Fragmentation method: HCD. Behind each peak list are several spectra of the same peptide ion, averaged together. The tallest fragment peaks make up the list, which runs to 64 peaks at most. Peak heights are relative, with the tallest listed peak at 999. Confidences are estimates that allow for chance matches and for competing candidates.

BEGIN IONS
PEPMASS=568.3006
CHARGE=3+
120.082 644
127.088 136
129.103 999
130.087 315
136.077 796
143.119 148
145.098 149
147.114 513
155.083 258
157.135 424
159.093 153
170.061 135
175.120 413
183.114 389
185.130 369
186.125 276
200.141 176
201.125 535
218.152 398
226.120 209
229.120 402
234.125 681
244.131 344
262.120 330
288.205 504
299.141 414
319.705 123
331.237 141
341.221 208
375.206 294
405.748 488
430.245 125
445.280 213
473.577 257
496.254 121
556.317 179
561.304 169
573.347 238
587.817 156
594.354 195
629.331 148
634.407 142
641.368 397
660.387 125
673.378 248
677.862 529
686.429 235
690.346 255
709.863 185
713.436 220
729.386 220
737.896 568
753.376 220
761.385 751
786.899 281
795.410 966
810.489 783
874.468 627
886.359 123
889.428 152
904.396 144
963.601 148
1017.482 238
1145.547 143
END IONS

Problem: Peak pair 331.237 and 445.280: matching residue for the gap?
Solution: That is a gap of 114.043, so it matches asparagine (N) (residue mass 114.043).

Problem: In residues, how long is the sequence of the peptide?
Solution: 14 residues.

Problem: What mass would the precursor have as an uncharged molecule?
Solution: 1701.880 Da, the result of (m/z minus 1.00728) times 3.

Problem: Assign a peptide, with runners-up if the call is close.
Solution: LDENRFNQLQNLAK
Confidence: confident, 99%
Not ruled out: none

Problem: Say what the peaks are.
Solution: imm F at 120.082; y1-H2O at 129.103; y1-NH3 at 130.087; y1 at 147.114; y2-H2O at 200.141; a2 at 201.125; y2 at 218.152; b2 at 229.120; y3 at 331.237; y4 at 445.280; y5-NH3 at 556.317; y11²⁺ at 673.378; y6 at 686.429; y12-NH3²⁺ at 729.386; y12²⁺ at 737.896; y13-NH3²⁺ at 786.899; y13²⁺ at 795.410; b7 at 889.428; b8 at 1017.482

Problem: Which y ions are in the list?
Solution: y1, y2, y3, y4, y6, y11, y12 and y13.